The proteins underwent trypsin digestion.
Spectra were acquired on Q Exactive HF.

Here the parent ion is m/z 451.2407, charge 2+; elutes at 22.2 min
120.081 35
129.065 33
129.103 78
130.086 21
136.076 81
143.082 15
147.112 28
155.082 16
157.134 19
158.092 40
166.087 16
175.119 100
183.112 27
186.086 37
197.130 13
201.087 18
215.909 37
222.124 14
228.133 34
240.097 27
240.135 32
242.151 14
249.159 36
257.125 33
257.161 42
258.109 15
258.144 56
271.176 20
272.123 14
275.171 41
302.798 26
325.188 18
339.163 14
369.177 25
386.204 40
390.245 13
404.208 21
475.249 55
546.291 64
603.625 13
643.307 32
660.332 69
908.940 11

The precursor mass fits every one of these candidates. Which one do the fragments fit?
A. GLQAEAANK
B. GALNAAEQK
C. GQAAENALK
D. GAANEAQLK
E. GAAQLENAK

The peptide is GALNAAEQK (B). Looking at matched b and y ions, we get 1 for A, 8 for B, 3 for C, 2 for D and 2 for E.

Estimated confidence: 0.99
Peak assignments: 129.065 [b2] | 129.103 [y1-H2O] | 130.086 [y1-NH3] | 147.112 [y1] | 242.151 [b3] | 257.125 [internal-NAA] | 257.161 [y2-H2O] | 258.144 [y2-NH3] | 272.123 [internal-AAE] | 275.171 [y2] | 339.163 [b4-NH3] | 386.204 [y3-H2O] | 404.208 [y3] | 475.249 [y4] | 546.291 [y5] | 643.307 [y6-NH3] | 660.332 [y6]